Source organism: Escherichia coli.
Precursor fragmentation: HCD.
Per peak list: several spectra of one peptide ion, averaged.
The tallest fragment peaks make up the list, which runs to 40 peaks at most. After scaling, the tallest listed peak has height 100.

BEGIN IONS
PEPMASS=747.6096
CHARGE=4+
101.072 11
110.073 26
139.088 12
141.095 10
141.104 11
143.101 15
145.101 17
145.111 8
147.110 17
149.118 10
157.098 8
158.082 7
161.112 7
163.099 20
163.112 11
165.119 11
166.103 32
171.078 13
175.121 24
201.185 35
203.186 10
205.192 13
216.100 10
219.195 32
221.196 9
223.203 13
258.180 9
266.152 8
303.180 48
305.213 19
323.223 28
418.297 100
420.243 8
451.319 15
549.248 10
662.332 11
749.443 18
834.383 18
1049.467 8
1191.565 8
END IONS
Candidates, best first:
- (+304.21)-LPPASSSTTSGASNTSSTSQGDIMDQR (90%)
Chemical formula: C112[13C]7H199N36[15N]O50S | Monoisotopic mass: 2986.4092 Da | Bonds covered: 7 of 26 | Organism: Escherichia coli | Order not fixed by the main ion series: P2-T18, S19-Q20, G21-D22, M24-D25
Assigned peaks:
101.072: imm. Q
175.121: y1
216.100: internal SGA
266.152: internal PPA
303.180: y2
305.213: intact tag
418.297: b1
549.248: y4
662.332: y5
834.383: y7
1049.467: y9